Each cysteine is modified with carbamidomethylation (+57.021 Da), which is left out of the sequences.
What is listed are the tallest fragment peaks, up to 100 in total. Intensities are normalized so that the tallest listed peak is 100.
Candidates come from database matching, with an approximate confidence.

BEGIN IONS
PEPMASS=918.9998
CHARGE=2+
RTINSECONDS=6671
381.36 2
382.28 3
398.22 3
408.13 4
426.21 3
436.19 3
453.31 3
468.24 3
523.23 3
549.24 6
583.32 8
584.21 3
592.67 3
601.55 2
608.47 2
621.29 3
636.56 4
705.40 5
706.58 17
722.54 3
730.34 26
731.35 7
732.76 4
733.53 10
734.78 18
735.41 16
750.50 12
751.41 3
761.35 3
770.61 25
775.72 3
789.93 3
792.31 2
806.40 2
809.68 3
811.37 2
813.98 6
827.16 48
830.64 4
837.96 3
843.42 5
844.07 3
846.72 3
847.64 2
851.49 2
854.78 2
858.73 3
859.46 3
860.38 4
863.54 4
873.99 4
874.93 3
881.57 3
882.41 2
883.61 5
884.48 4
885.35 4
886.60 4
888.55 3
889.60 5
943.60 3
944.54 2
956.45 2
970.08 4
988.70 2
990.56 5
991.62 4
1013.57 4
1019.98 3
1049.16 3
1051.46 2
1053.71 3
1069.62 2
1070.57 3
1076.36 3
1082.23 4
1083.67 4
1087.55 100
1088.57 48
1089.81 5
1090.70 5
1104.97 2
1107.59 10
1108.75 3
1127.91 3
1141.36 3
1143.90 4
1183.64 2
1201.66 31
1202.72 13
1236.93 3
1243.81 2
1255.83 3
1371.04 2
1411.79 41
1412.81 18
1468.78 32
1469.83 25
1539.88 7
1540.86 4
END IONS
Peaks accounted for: 381.36 (y3+); 468.24 (y4+); 583.32 (y5+); 730.34 (y6+); 843.42 (y7+); 990.56 (y8+); 1087.55 (y9+); 1201.66 (y10+); 1411.79 (y12+); 706.58 (y12++); 1468.78 (y13+); 734.78 (y13++); 1539.88 (y14+); 770.61 (y14++); 827.16 (y15++); 636.56 (b7+); 750.50 (b8+); 1107.59 (b11+); 1069.62 (y9-H2O+); 1070.57 (y9-NH3+); 1183.64 (y10-H2O+); 733.53 (b8-NH3+); 398.22 (a5+); 608.47 (a7+); 722.54 (a8+); 584.21 (y5+ M+1); 731.35 (y6+ M+1); 751.41 (b8+ M+1); 991.62 (y8+ M+1); 1088.57 (y9+ M+1); 1108.75 (b11+ M+1); 1202.72 (y10+ M+1); 1412.81 (y12+ M+1); 1469.83 (y13+ M+1); 1540.86 (y14+ M+1)
Sequence: AILAGPLNPFIFDSSFK
Assignment confidence: 99%
Competing matches: -
Modified residues: none
Formula: C89H133N19O23
Monoisotopic mass: 1835.9822 Da
Error: +1.6 ppm
Matched intensity: 71%
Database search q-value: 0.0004
From protein: AB hydrolase-1 domain-containing protein (mhp126, Q601S5)
Protein positions: 114-130
Organism: Mesomycoplasma hyopneumoniae

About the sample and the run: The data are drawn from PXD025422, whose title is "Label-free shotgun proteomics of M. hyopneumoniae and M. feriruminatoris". Species listed for the study: Mesomycoplasma hyopneumoniae 232 and Mycoplasma feriruminatoris. Recorded for this sample: strain: 232; material: cells; medium: Hayflick medium without glucose with 0.5% sodium pyruvate; time: 48 h growth. Enzyme used for proteolysis: trypsin. Spectra were recorded on LTQ Orbitrap Velos using CID fragmentation. Fragment masses are of low resolution, good to about 0.5 m/z.